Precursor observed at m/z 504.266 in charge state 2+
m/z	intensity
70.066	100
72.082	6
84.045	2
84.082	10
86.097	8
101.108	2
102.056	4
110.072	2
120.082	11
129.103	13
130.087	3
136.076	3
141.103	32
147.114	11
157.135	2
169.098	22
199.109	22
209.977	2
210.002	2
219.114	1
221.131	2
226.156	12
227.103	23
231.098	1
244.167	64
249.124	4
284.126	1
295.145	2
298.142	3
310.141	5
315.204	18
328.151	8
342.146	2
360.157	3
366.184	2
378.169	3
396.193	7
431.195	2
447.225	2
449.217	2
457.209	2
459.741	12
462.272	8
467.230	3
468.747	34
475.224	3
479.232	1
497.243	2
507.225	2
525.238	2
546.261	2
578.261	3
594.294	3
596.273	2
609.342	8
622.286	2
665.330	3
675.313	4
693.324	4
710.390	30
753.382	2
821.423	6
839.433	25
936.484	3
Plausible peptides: {"APETFFAPK": "99%"}
Molecular formula: C49H70N10O13 | Calculated monoisotopic mass: 1006.5124 Da | Intensity explained: 92% | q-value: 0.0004
Assigned peaks: 70.066 is imm. P; 84.045 is imm. E-H2O; 84.082 is imm. K-NH3; 101.108 is imm. K; 102.056 is imm. E; 120.082 is imm. F; 129.103 is y_1-H2O; 130.087 is y_1-NH3; 141.103 is a_2; 147.114 is y_1; 169.098 is b_2; 199.109 is int. PE-CO; 219.114 is int. FA; 221.131 is int. TF-CO; 226.156 is y_2-H2O; 227.103 is int. PE; 231.098 is int. ET; 244.167 is y_2; 249.124 is int. TF; 295.145 is int. FF; 298.142 is b_3; 310.141 is int. PET-H2O; 315.204 is y_3; 328.151 is int. PET; 360.157 is int. ETF-H2O; 366.184 is int. FFA; 378.169 is int. ETF; 396.193 is int. TFF; 459.741 is y_8-H2O++; 462.272 is y_4; 467.230 is int. TFFA; 468.747 is y_8++; 475.224 is int. PETF; 525.238 is int. ETFF; 546.261 is b_5; 609.342 is y_5; 622.286 is int. PETFF; 665.330 is a_6; 675.313 is b_6-H2O; 693.324 is b_6; 710.390 is y_6; 821.423 is y_7-H2O; 839.433 is y_7; 936.484 is y_8

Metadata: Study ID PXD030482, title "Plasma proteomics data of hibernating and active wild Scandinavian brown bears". Biological source: Ursus arctos arctos. Proteolysis: trypsin. The spectra come from Q Exactive HF, and fragmentation was by HCD.